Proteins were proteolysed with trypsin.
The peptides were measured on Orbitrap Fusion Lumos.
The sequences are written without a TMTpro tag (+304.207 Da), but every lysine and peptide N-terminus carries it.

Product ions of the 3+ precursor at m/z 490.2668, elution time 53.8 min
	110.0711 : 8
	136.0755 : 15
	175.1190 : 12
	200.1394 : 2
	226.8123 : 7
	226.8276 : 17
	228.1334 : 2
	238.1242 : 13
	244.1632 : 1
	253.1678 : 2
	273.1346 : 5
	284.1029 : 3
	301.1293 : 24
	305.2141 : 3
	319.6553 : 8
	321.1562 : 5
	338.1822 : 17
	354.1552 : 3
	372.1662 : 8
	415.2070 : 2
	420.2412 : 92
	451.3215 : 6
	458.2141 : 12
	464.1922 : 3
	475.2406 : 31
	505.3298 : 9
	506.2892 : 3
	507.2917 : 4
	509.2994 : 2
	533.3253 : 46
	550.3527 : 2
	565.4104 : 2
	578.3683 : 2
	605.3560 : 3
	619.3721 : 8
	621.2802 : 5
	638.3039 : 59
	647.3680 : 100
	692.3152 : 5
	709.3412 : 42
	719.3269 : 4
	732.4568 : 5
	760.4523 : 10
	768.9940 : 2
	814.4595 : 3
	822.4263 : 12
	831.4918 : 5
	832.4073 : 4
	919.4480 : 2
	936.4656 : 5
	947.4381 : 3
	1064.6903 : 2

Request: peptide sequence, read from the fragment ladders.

Taking the precursor at m/z 490.2668 with its charge of 3+, we get a neutral mass of 1467.779 Da.

The y series goes from the C-terminus, and its starting value is water plus a proton (19.018):
y1 175.1190: +156.1012 = R
y2 338.1822: +163.0632 = Y
y3 475.2406: +137.0584 = H
y4 638.3039: +163.0633 = Y
y5 709.3412: +71.0373 = A
y6 822.4263: +113.0851 = L/I
y7 936.4656: +114.0393 = N
Gap from the last y ion to MH+: 532.32 = maybe D + L/I, or E + V, or M + P, after taking off the terminal +304.21; order not shown

b ions read from the N-terminal end; the starting point is a proton (1.007):
b1 420.2412: +419.2339 = D with the terminal +304.21
b2 533.3253: +113.0841 = L/I
b3 647.3680: +114.0427 = N
b4 760.4523: +113.0843 = L/I
b5 831.4918: +71.0395 = A

The peptide in the match is DINLAYHYR, at 1467.780 Da by calculation. The masses do not tell L from I, so that choice is not read from the ladders.

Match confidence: very likely, 95%
What each peak is:
110.0711	immonium H
136.0755	immonium Y
175.1190	y1+
200.1394	IN-CO internal
228.1334	IN internal
238.1242	y3++
273.1346	YH-CO internal
301.1293	YH internal
305.2141	tag ion
319.6553	y4++
321.1562	y2-NH3+
338.1822	y2+
372.1662	AYH internal
420.2412	b1+
458.2141	y3-NH3+
464.1922	YHY internal
475.2406	y3+
505.3298	a2+
533.3253	b2+
619.3721	a3+
621.2802	y4-NH3+
638.3039	y4+
647.3680	b3+
692.3152	y5-NH3+
709.3412	y5+
732.4568	a4+
760.4523	b4+
814.4595	b5-NH3+
822.4263	y6+
831.4918	b5+
919.4480	y7-NH3+
936.4656	y7+